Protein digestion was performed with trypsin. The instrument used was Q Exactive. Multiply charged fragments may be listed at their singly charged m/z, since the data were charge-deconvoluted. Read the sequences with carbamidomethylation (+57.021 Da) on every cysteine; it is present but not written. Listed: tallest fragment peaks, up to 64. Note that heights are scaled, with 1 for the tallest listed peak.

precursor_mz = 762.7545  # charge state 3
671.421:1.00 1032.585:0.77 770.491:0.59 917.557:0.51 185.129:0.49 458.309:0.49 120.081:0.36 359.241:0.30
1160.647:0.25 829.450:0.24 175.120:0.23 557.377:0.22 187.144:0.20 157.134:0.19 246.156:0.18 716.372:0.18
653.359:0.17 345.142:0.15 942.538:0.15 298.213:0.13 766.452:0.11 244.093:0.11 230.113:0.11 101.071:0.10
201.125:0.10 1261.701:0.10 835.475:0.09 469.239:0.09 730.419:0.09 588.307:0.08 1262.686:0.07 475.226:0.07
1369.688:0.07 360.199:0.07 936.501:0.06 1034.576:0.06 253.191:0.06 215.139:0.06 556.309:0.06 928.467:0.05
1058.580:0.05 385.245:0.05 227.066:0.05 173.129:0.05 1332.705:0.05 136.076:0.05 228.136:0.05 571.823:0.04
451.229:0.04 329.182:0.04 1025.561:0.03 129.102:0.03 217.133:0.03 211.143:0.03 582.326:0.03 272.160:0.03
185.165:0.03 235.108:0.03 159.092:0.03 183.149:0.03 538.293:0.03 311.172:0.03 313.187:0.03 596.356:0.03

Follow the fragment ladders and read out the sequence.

The precursor m/z of 762.7545 at charge 3+ translates to a neutral mass of 2285.242 Da.

For the y series, read from the C-terminus and start from water plus a proton (19.018):
y1 175.120: +156.102 = R
y2 246.156: +71.036 = A
y3 359.241: +113.085 = L/I
y4 458.309: +99.068 = V
y5 557.377: +99.068 = V
y6 671.421: +114.044 = N
y7 770.491: +99.070 = V
y8 917.557: +147.066 = F
y9 1032.585: +115.028 = D
y10 1160.647: +128.062 = Q
y11 1261.701: +101.054 = T
Step from the final y ion to the whole peptide (MH+): 1024.55 = an open gap

Beginning at a proton (1.007), read the b ions from the N-terminus:
b2 185.129: +184.122 = possibly A + L/I
b3 298.213: +113.084 = L/I
b4 385.245: +87.032 = S
b(n) 556.309: +171.064 = possibly G + N
b(n) 653.359: +97.050 = P
b(n) 766.452: +113.093 = L/I
b(n) 1025.561: +259.109 = possibly C(+57.02) + V, or M + Q
b(n) 1369.688: +344.127 = an open gap

So far the sequence reads {184.122}LS{171.064}PL{259.109}TQDFVNVVLAR, with masses in place of the unread parts. Read L as L or I.

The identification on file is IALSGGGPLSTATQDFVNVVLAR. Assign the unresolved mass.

184.122 = IA (calculated 184.121)
171.064 = GGG (calculated 171.064)
259.109 = STA (calculated 259.117)
The whole peptide comes to 2285.238 Da, against 2285.242 measured.

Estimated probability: 99%
Peak labels: imm(Q) = 101.071, imm(F) = 120.081, a2 = 157.134, internal-LS-CO = 173.129, y1 = 175.120, internal-PL-CO = 183.149, b2 = 185.129, internal-LS = 201.125, internal-PL = 211.143, internal-TQ = 230.113, internal-QD = 244.093, y2 = 246.156, internal-ALS = 272.160, b3 = 298.213, internal-VNV = 313.187, internal-ALSG = 329.182, internal-TQD = 345.142, y3 = 359.241, b4 = 385.245, y4 = 458.309, b7-H2O = 538.293, b7 = 556.309, y5 = 557.377, y10-H2O++ = 571.823, b8 = 653.359, y6 = 671.421, b9 = 766.452, y7 = 770.491, b10-H2O = 835.475, y8 = 917.557, b12 = 1025.561, y9 = 1032.585, y10 = 1160.647, y11 = 1261.701, b15 = 1369.688